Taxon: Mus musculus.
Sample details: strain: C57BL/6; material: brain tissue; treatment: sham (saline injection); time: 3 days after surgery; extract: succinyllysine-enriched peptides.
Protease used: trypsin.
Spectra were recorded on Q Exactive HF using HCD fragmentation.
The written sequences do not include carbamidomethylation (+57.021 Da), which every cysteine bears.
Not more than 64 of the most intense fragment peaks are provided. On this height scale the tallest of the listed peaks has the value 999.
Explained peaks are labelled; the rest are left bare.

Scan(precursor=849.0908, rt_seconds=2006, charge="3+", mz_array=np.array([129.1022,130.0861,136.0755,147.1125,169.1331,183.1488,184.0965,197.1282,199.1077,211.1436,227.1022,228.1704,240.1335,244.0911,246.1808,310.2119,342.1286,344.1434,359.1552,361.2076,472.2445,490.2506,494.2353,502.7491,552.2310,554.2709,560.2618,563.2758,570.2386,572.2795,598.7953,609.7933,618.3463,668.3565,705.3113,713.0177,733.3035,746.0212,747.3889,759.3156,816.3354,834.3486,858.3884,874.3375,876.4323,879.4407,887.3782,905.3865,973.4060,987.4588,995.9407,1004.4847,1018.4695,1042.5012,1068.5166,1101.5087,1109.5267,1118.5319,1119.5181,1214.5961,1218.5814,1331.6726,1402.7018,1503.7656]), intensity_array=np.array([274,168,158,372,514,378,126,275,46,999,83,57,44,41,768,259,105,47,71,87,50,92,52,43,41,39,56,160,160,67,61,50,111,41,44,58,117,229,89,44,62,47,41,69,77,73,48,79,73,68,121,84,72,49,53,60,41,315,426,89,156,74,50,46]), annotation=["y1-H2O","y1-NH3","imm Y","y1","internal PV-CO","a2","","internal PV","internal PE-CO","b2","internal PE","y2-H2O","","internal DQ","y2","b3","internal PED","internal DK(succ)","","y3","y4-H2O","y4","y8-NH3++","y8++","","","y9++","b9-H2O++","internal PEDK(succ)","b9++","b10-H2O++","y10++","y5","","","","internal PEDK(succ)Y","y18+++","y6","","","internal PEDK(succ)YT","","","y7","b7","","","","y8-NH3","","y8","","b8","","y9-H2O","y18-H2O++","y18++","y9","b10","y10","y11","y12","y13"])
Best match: IPVPEDK(succ)YTALVDQEEKEDVK [99%]
Theoretical neutral mass: 2544.2483 Da; Precursor error: +0.9 ppm; Explained intensity: 87%; Bonds covered: 16 of 20